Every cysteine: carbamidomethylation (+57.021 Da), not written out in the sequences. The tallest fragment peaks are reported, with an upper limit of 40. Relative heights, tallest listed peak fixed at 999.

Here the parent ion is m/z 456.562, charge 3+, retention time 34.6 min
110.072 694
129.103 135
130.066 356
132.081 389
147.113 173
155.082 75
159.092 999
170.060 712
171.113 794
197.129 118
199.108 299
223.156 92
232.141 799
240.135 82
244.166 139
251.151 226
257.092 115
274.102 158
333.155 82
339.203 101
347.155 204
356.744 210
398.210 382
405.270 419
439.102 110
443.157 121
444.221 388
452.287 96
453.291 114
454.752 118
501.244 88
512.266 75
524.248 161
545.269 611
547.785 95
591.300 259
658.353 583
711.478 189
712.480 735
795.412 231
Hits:
1) WSADIHITPDGR - firm, 99%
Modifications: none
Chemical formula: C60H90N18O19
Monoisotopic mass: 1366.6630 Da
Bond coverage: 9 of 11
Protein match: 6-phosphogluconolactonase (pgl, Q7N6R1)
Location: 227-238
Organism: Photorhabdus laumondii
Precursor neutral mass: 1366.664 Da
Order not shown by the fragments: P9-D10, G11-R12
Annotation: {"immonium H": 110.07, "immonium W": 159.09, "internal TP-CO": 171.11, "internal TP": 199.11, "internal IH-CO": 223.16, "y2": 232.14, "internal IH": 251.15, "internal SAD": 274.10, "y7++": 398.21, "y4": 444.22, "y8++": 454.75, "y9++": 512.27, "y5": 545.27, "y10++": 547.79, "y11++": 591.30, "y6": 658.35, "y7": 795.41}

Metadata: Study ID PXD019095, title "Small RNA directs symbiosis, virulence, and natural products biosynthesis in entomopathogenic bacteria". Source organism: Photorhabdus laumondii. Protease used: trypsin. Instrument used: Q Exactive.